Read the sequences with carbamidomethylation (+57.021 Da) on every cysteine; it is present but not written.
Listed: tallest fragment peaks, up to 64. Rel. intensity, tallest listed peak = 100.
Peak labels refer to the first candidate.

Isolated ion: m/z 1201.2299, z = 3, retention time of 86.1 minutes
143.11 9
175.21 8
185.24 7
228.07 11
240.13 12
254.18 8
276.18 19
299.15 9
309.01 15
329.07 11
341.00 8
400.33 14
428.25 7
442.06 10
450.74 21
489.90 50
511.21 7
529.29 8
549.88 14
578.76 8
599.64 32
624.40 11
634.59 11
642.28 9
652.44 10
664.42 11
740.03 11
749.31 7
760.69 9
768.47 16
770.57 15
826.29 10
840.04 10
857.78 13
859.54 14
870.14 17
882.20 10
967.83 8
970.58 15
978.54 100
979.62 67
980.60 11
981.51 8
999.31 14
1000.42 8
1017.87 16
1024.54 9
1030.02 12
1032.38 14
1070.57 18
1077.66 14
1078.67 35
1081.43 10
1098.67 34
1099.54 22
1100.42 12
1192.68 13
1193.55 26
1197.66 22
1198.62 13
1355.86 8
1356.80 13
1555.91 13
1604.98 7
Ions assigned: none
Candidate: unknown
Neutral mass: 3600.668 Da

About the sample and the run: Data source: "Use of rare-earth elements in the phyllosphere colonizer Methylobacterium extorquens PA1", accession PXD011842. Sample origin: Methylorubrum extorquens PA1. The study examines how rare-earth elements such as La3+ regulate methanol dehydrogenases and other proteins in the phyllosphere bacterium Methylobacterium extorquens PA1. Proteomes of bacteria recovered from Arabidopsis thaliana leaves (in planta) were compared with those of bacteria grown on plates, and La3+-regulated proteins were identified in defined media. Conditions of this sample: strain: PA1; material: bacterial cells; setting: in planta (Arabidopsis thaliana phyllosphere). For digestion, trypsin was used. The measurements used Orbitrap Fusion as the mass spectrometer and HCD for fragmentation. Fragment masses are of low resolution, good to about 0.5 m/z.